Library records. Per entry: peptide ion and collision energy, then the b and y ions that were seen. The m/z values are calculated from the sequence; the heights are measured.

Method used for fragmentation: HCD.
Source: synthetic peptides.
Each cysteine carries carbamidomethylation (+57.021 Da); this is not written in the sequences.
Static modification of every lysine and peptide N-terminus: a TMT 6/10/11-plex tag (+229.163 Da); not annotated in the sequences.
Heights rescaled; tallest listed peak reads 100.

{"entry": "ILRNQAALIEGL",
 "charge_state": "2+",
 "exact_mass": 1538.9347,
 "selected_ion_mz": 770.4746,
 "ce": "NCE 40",
 "MZ": [132.102, 189.123, 318.166, 343.254, 456.338, 463.293, 498.811, 555.353, 611.895, 676.417, 726.482, 854.541, 925.578, 996.615, 1109.699],
 "i": [12, 9, 2, 9, 4, 71, 100, 32, 5, 2, 4, 5, 6, 25, 14],
 "ion": ["y1", "y2", "y3", "b1", "b2", "b6++", "b7++", "b8++", "b9++", "b10++", "b4", "b5", "b6", "b7", "b8"]}

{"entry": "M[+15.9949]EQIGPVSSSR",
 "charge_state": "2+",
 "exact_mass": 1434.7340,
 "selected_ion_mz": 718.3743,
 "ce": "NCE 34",
 "MZ": [175.119, 262.151, 349.183, 377.206, 436.215, 506.248, 632.336, 634.307, 689.358, 747.391, 802.442, 804.412, 930.500, 1059.543],
 "i": [86, 14, 29, 43, 29, 29, 29, 29, 100, 43, 29, 29, 29, 29],
 "ion": ["y1", "y2", "y3", "b1", "y4", "b2", "y6", "b3", "y7", "b4", "y8", "b5", "y9", "y10"]}

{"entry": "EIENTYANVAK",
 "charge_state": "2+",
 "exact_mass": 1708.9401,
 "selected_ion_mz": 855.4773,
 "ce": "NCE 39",
 "MZ": [359.213, 376.276, 447.313, 472.297, 546.381, 601.339, 660.424, 715.382, 731.461, 816.430, 894.525, 979.493, 1050.531, 1109.615, 1164.573, 1263.642, 1334.679],
 "i": [100, 53, 58, 43, 23, 44, 26, 34, 34, 37, 18, 22, 22, 14, 29, 13, 7],
 "ion": ["b1", "y1", "y2", "b2", "y3", "b3", "y4", "b4", "y5", "b5", "y6", "b6", "b7", "y8", "b8", "b9", "b10"]}

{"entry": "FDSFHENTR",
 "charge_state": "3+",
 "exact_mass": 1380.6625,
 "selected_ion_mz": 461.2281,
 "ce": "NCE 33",
 "MZ": [175.119, 276.167, 328.659, 390.210, 402.193, 432.216, 496.737, 519.252, 553.759, 579.298, 604.283, 656.311, 726.366, 803.379, 863.425],
 "i": [18, 8, 34, 38, 3, 30, 13, 100, 7, 16, 3, 24, 8, 2, 2],
 "ion": ["y1", "y2", "y5++", "y3", "y6++", "b5++", "b6++", "y4", "b7++", "b3", "b8++", "y5", "b4", "y6", "b5"]}

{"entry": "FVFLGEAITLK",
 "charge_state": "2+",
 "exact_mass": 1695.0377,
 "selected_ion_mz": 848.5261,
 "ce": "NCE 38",
 "MZ": [376.276, 377.239, 476.307, 489.360, 590.407, 623.375, 703.492, 736.460, 774.529, 793.481, 903.571, 922.524, 960.593, 993.561, 1073.677, 1106.645, 1207.692, 1220.745, 1319.814, 1320.776],
 "i": [65, 100, 77, 29, 44, 57, 15, 25, 17, 11, 6, 22, 30, 20, 12, 10, 6, 15, 7, 4],
 "ion": ["y1", "b1", "b2", "y2", "y3", "b3", "y4", "b4", "y5", "b5", "y6", "b6", "y7", "b7", "y8", "b8", "b9", "y9", "y10", "b10"]}

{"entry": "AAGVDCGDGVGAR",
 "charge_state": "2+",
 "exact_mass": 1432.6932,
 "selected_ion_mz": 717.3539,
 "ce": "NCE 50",
 "MZ": [175.119, 246.156, 301.207, 303.178, 372.244, 402.246, 429.266, 459.267, 528.334, 574.294, 631.316, 643.361, 791.346, 803.392, 860.413, 906.373, 975.440, 1032.462],
 "i": [84, 10, 64, 11, 39, 7, 71, 100, 30, 3, 4, 43, 14, 3, 2, 2, 7, 4],
 "ion": ["y1", "y2", "b1", "y3", "b2", "y4", "b3", "y5", "b4", "y6", "y7", "b5", "y8", "b6", "b7", "y9", "b8", "b9"]}

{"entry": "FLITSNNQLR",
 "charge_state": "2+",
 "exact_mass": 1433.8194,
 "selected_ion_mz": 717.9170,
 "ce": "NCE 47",
 "MZ": [175.119, 288.203, 377.239, 416.262, 490.323, 530.305, 603.407, 644.347, 704.454, 731.379, 791.486, 832.427, 905.529, 945.511, 1058.595],
 "i": [70, 11, 100, 6, 69, 4, 29, 2, 11, 3, 3, 3, 3, 2, 1],
 "ion": ["y1", "y2", "b1", "y3", "b2", "y4", "b3", "y5", "b4", "y6", "b5", "y7", "b6", "y8", "y9"]}

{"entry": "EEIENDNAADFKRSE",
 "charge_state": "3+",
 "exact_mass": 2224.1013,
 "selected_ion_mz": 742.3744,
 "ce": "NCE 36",
 "MZ": [148.060, 235.092, 359.213, 374.729, 391.194, 448.264, 488.255, 505.777, 541.296, 576.814, 601.339, 633.836, 691.349, 730.382, 748.371, 812.892, 844.425, 869.434, 895.520, 917.965, 933.955, 959.452, 1010.547, 1073.495, 1081.584, 1144.532, 1215.569, 1266.664, 1330.596],
 "i": [1, 2, 16, 2, 3, 100, 26, 6, 3, 6, 24, 91, 4, 26, 14, 6, 6, 10, 7, 2, 9, 38, 3, 5, 3, 2, 1, 2, 7],
 "ion": ["y1", "y2", "b1", "y4++", "y3", "y5++", "b2", "y6++", "y7++", "y8++", "b3", "y9++", "y10++", "b4", "y11++", "y12++", "b5", "y13++", "y5", "b12++", "y14++", "b6", "y6", "b7", "y7", "b8", "b9", "y9", "b10"]}

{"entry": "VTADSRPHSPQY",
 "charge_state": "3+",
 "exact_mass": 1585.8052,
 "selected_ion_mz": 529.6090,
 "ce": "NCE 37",
 "MZ": [182.081, 310.140, 329.239, 407.193, 430.245, 478.772, 486.238, 494.225, 501.323, 547.301, 590.817, 616.350, 639.344, 703.382, 859.484],
 "i": [12, 3, 11, 9, 11, 8, 2, 2, 6, 41, 56, 100, 5, 17, 2],
 "ion": ["y1", "y2", "b1", "y3", "b6++", "b7++", "y8++", "y4", "b3", "b8++", "b9++", "b4", "b10++", "b5", "b6"]}

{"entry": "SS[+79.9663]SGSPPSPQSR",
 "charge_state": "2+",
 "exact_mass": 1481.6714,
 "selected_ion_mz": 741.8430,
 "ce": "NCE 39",
 "MZ": [175.119, 262.151, 317.202, 484.201, 487.262, 574.294, 671.347, 715.286, 768.400, 855.432, 912.453, 999.485],
 "i": [62, 17, 31, 10, 27, 7, 100, 9, 86, 11, 18, 29],
 "ion": ["y1", "y2", "b1", "b2", "y4", "y5", "y6", "b5", "y7", "y8", "y9", "y10"]}

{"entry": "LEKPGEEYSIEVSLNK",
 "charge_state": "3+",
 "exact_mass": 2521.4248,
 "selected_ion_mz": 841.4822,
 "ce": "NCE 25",
 "MZ": [376.276, 490.319, 603.403, 621.361, 690.435, 746.408, 789.503, 802.950, 867.472, 917.006, 918.546],
 "i": [33, 100, 33, 33, 100, 33, 33, 67, 100, 100, 67],
 "ion": ["y1", "y2", "y3", "b7++", "y4", "b9++", "y5", "b10++", "b11++", "b12++", "y6"]}

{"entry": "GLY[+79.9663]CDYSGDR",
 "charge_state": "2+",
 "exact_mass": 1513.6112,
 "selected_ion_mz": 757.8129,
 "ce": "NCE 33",
 "MZ": [175.119, 287.192, 347.167, 400.276, 434.199, 597.263, 643.305, 712.290, 803.336, 918.363, 1081.426, 1168.458, 1228.434, 1340.507],
 "i": [87, 17, 8, 16, 16, 100, 8, 8, 6, 75, 12, 5, 8, 29],
 "ion": ["y1", "b1", "y3", "b2", "y4", "y5", "b3", "y6", "b4", "b5", "b6", "b7", "y9", "b9"]}